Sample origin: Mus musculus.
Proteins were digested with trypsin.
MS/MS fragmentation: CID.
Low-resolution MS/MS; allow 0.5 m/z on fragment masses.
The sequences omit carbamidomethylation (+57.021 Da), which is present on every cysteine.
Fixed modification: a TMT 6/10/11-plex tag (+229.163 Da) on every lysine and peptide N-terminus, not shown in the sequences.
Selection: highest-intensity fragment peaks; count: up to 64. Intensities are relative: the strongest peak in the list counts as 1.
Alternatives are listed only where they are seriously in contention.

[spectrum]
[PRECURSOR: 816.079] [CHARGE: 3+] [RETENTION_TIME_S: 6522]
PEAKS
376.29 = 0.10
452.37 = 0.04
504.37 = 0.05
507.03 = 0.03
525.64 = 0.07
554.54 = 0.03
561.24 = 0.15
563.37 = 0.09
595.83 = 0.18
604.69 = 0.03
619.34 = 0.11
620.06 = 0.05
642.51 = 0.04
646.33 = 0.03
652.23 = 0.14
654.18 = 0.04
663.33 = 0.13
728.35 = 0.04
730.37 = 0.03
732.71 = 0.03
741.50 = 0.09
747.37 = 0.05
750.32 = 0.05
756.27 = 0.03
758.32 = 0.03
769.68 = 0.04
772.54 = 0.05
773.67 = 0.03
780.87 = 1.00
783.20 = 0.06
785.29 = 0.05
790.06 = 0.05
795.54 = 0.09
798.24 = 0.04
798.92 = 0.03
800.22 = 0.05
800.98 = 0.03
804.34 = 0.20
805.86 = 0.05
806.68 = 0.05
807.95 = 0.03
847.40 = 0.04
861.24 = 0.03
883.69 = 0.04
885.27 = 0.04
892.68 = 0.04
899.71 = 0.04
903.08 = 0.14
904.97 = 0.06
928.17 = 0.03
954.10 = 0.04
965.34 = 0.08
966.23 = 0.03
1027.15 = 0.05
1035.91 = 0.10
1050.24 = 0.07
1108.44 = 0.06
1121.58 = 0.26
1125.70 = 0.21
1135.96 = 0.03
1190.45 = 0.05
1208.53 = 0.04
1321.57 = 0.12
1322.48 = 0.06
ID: NLGQGGFFASLCW(diox)QDQK
Estimated confidence: fairly high
PTMs: dioxidation on W13
Formula: C103[13C]8H166N26[15N]2O32S
Matched intensity: 44%
Bond coverage: 11 of 16
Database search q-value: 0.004
Protein: Auxilin (Dnajc6, Q80TZ3)
Measured neutral mass: 2445.215 Da
Residues the ladder does not order: N1-Q4, F8-A9
Assignments:
376.29	y(1)
504.37	y(2)
561.24	b(9)^2+
563.37	y(6)^2+
595.83	b(10)-H2O^2+
619.34	y(3)
652.23	b(11)-H2O^2+
663.33	y(8)^2+
741.50	b(12)^2+
747.37	y(4)
756.27	b(6)
772.54	y(10)^2+
903.08	y(13)^2+
965.34	y(5)
966.23	y(5) iso1
1035.91	b(16)^2+
1108.44	y(6)-NH3
1121.58	b(9)
1125.70	y(6)
1208.53	b(10)
1321.57	b(11)
1322.48	b(11) iso1